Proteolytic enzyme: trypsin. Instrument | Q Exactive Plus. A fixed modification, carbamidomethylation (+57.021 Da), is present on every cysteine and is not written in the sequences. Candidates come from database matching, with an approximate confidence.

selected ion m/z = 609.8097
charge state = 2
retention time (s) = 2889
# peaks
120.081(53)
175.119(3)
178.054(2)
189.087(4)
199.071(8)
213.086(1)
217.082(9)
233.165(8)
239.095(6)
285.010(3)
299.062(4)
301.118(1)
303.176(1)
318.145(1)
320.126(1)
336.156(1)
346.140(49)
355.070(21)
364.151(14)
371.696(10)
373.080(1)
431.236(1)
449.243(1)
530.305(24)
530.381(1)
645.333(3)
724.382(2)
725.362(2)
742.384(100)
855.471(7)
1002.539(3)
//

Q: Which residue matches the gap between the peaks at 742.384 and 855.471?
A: It works out to 113.087, which fits leucine or isoleucine (L/I) (residue mass 113.084).

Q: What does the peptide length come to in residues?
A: It contains 10 residues.

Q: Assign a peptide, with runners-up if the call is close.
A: DTFIPDVQQR
Match probability: 99%

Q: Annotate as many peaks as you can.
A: {"imm(F)": 120.081, "y1+": 175.119, "a2+": 189.087, "b2-H2O+": 199.071, "PD internal": 213.086, "b2+": 217.082, "y2+": 303.176, "a3+": 336.156, "b3-H2O+": 346.140, "b3+": 364.151, "y6++": 371.696, "y3+": 431.236, "y4+": 530.305, "y5+": 645.333, "y6-H2O+": 724.382, "y6-NH3+": 725.362, "y6+": 742.384, "y7+": 855.471, "y8+": 1002.539}

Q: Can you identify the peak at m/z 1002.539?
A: Peak at m/z 1002.539, assigned y8+: the last 8 residues (FIPDVQQR), charge 1+.

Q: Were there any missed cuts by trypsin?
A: No site was missed.

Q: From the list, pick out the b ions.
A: b2 and b3.

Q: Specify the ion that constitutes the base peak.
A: The signal at m/z 742.384 corresponds to y6+, namely the last 6 residues (PDVQQR), charge 1+.